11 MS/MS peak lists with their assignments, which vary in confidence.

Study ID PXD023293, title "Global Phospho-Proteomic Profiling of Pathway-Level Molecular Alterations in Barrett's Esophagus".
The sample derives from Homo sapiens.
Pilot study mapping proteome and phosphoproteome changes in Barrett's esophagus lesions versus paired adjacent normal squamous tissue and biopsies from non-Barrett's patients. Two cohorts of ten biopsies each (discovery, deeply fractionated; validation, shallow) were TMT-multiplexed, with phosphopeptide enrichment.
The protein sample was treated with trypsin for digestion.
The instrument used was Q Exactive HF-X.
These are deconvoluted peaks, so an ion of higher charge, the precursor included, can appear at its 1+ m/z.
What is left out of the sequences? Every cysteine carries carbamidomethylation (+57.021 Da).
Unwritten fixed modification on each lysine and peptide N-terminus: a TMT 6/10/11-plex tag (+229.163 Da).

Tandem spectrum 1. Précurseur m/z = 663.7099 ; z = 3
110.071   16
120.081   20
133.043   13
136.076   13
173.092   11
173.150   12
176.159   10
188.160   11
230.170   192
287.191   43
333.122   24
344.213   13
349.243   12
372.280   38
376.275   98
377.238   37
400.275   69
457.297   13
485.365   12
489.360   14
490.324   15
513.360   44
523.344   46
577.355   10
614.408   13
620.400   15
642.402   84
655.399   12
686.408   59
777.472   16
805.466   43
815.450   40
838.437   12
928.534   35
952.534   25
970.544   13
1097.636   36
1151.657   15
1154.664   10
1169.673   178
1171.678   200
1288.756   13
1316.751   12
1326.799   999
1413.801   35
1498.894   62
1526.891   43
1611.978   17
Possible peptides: {"ASLLYFIM(ox)NDLSK": 0.50, "NIYRDVM(ox)RATFK at M+1": 0.20}
Neutral mass: 1988.108 Da
Explained peaks for the leading candidate: 120.081 is imm F | 136.076 is imm Y | 230.170 is whole tag | 376.275 is y1 | 614.408 is b4 | 777.472 is b5 | 805.466 is y5

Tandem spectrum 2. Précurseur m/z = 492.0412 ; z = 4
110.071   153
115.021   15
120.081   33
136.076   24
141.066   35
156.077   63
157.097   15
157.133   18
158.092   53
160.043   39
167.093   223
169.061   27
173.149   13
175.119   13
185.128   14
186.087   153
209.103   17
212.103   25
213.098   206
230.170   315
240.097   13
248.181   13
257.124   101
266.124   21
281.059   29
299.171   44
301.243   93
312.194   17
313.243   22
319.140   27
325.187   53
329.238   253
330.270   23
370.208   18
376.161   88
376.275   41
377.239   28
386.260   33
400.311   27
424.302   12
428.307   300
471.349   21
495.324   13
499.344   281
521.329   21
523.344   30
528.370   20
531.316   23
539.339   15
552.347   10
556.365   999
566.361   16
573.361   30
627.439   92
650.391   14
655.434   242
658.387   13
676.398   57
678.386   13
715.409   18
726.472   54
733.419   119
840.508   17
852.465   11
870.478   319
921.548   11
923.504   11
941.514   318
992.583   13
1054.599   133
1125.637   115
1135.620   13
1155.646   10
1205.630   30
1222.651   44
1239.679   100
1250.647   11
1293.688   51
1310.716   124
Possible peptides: none found
Neutral mass: 1964.136 Da

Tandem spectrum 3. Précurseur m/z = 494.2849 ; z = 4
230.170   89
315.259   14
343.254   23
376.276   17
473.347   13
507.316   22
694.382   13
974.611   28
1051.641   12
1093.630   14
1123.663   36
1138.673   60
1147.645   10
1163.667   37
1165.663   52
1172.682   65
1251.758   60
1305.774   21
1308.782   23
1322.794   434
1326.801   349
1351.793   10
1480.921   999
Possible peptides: {"TNFISSHTEKPVR": 0.60}
Neutral mass: 1973.110 Da
Explained peaks: 230.170 is whole tag | 1165.663 is y8-17

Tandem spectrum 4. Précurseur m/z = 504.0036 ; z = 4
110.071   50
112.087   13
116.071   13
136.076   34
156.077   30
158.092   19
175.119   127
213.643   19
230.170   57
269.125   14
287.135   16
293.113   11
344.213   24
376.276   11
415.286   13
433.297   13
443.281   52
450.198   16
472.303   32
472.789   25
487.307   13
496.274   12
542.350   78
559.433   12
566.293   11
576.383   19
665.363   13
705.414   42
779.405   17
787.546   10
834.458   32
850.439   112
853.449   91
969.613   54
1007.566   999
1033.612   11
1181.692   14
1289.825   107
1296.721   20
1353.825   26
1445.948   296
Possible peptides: unknown
Neutral mass: 2011.985 Da

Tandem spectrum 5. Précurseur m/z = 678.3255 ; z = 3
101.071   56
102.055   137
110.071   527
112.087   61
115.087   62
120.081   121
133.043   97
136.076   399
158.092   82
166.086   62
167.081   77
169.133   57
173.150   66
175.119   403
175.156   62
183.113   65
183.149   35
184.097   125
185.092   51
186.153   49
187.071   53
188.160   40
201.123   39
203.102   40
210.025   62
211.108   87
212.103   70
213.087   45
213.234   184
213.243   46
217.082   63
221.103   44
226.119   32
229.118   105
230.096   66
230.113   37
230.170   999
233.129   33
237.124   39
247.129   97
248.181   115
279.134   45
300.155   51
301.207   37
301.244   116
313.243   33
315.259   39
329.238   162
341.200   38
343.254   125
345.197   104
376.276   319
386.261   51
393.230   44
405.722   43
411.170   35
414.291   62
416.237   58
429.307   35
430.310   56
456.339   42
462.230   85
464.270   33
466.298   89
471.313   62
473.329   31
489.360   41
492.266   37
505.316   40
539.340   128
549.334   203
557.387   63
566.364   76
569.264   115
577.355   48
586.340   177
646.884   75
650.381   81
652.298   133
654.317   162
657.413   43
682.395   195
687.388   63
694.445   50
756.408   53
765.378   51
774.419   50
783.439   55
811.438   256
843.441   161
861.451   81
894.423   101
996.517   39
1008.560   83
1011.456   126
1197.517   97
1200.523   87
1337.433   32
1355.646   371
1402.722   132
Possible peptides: not identified
Neutral mass: 2031.955 Da

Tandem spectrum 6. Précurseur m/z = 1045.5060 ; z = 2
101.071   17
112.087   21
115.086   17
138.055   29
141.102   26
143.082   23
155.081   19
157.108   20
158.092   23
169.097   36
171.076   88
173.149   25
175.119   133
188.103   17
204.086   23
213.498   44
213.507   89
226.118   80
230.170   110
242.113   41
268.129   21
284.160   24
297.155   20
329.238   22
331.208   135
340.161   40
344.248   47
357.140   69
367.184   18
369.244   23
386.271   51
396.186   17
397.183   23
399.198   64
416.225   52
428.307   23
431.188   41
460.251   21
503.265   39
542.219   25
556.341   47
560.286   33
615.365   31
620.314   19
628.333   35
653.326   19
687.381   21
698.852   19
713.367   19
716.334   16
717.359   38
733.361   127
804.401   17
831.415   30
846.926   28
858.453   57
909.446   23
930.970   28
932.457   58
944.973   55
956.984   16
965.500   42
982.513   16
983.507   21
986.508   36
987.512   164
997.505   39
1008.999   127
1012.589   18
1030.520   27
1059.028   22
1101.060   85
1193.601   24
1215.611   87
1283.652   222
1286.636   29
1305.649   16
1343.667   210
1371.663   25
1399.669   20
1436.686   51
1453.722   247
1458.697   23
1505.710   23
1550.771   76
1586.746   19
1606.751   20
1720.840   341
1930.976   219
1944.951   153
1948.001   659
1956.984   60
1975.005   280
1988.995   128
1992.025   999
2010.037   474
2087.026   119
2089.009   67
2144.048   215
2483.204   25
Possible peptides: unidentified
Neutral mass: 2088.997 Da

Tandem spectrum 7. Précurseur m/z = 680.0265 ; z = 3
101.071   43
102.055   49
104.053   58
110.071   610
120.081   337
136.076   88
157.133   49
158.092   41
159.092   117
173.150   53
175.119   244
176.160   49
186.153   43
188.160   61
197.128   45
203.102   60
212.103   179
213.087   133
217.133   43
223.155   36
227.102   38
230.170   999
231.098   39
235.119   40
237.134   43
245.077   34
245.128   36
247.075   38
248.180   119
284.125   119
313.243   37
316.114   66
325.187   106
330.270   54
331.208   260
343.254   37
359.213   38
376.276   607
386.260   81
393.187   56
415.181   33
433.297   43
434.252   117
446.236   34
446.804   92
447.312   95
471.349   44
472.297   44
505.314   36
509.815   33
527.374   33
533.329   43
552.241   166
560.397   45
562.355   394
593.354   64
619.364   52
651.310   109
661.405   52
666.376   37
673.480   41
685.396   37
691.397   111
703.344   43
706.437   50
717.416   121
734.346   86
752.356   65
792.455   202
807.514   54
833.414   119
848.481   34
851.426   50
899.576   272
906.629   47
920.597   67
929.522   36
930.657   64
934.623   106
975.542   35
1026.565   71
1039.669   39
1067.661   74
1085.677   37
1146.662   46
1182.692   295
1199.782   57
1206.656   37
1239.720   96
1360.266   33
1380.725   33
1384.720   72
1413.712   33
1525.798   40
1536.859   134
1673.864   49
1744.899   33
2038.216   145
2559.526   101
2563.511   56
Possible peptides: no peptide assigned
Neutral mass: 2037.058 Da

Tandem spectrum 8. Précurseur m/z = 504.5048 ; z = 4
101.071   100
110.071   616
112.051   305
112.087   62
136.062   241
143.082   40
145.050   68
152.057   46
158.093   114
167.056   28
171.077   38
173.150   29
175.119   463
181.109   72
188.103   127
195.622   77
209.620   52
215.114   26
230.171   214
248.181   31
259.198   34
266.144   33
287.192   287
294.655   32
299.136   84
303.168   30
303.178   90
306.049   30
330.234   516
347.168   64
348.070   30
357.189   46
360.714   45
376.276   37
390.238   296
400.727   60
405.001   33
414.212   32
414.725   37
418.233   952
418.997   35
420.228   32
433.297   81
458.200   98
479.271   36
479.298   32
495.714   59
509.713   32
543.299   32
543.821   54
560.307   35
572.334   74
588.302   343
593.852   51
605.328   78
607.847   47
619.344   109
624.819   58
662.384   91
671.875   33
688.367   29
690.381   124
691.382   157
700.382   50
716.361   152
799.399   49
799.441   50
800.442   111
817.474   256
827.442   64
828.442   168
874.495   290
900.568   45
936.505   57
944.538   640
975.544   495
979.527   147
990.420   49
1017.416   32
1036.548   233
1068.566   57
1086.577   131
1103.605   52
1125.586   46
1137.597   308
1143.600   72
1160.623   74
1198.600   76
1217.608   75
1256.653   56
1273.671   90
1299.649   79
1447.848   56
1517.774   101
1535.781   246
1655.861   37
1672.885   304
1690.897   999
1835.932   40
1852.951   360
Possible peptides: none found
Neutral mass: 2013.990 Da

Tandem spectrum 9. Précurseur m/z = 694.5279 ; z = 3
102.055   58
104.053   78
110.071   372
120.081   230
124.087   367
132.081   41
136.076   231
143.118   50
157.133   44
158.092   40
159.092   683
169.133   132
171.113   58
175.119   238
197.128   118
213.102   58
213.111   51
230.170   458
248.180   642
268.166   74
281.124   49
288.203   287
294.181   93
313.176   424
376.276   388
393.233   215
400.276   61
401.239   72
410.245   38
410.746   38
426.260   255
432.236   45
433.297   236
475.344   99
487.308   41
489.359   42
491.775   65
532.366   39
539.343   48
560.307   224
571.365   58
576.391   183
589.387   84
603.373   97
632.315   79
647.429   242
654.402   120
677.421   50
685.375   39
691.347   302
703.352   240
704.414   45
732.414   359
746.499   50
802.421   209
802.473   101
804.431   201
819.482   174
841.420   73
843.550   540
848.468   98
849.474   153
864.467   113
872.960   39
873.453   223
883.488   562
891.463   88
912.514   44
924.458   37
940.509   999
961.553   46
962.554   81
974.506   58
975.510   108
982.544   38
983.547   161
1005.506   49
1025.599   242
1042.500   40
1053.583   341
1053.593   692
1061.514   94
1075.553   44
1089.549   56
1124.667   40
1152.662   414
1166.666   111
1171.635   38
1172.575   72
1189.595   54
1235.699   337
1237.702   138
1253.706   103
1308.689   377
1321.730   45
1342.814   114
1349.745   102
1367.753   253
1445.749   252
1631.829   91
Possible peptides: no peptide assigned
Neutral mass: 2080.562 Da

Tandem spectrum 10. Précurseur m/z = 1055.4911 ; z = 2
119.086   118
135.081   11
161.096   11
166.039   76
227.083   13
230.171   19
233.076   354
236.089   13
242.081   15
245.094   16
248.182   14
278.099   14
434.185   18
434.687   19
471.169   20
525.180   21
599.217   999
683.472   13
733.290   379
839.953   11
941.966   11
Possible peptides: none found
Neutral mass: 2108.968 Da

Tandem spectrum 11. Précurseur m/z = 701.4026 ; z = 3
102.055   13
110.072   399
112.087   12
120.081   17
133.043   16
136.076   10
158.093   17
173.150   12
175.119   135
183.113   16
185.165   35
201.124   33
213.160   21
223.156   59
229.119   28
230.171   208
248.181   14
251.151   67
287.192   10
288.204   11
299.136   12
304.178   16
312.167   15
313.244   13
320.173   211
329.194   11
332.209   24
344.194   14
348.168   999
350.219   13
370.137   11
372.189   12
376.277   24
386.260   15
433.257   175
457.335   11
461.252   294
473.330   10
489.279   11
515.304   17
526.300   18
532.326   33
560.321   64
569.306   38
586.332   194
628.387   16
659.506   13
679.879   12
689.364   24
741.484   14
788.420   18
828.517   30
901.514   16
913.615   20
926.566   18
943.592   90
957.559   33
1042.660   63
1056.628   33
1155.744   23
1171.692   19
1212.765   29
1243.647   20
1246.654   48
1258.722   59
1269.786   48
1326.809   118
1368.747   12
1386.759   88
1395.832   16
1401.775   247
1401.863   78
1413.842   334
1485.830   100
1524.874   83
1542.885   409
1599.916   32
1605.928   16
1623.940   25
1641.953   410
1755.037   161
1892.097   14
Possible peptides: none found
Neutral mass: 2101.186 Da